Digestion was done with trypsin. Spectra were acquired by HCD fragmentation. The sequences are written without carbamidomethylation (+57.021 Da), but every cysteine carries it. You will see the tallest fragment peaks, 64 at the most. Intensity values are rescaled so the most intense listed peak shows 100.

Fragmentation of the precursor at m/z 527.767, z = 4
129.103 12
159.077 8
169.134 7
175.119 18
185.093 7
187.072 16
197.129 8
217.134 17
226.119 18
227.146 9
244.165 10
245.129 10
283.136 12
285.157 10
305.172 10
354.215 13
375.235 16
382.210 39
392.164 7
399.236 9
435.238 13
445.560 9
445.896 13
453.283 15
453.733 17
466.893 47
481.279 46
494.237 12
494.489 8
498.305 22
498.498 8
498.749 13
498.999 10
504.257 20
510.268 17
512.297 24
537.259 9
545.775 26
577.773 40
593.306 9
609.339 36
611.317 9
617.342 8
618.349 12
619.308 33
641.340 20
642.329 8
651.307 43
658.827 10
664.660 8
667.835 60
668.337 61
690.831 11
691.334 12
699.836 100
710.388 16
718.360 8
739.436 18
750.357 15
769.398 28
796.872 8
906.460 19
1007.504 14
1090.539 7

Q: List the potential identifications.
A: VPQGVQTPFM(ox)THQEHSIR (95%)

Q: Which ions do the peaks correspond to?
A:
* 169.134 = a2
* 175.119 = y1
* 197.129 = b2
* 217.134 = internal PF-28
* 226.119 = internal PQ
* 245.129 = internal PF
* 285.157 = internal QGV
* 354.215 = a4
* 375.235 = y3
* 382.210 = b4
* 392.164 = internal PFM(ox)
* 453.283 = a5
* 453.733 = y7^2
* 466.893 = y11^3
* 481.279 = b5
* 504.257 = y8^2
* 510.268 = internal PQGVQ
* 512.297 = y4
* 545.775 = y9-64^2
* 577.773 = y9^2
* 609.339 = b6
* 611.317 = internal PQGVQT
* 619.308 = y10-64^2
* 641.340 = y5
* 651.307 = y10^2
* 667.835 = y11-64^2
* 668.337 = y11-64^2 M+1
* 690.831 = y11-18^2
* 691.334 = y11-18^2 M+1
* 699.836 = y11^2
* 710.388 = b7
* 718.360 = y12-64^2
* 750.357 = y12^2
* 769.398 = y6
* 906.460 = y7
* 1007.504 = y8
* 1090.539 = y9-64

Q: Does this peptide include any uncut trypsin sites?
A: None.

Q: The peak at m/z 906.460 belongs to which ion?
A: The peak at m/z 906.460 is assigned to y7, which represents the last 7 residues (HQEHSIR), charge 1+.

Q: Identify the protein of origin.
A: Lysine-specific demethylase 9 (RSBN1, Q5VWQ0), residues 329 to 346.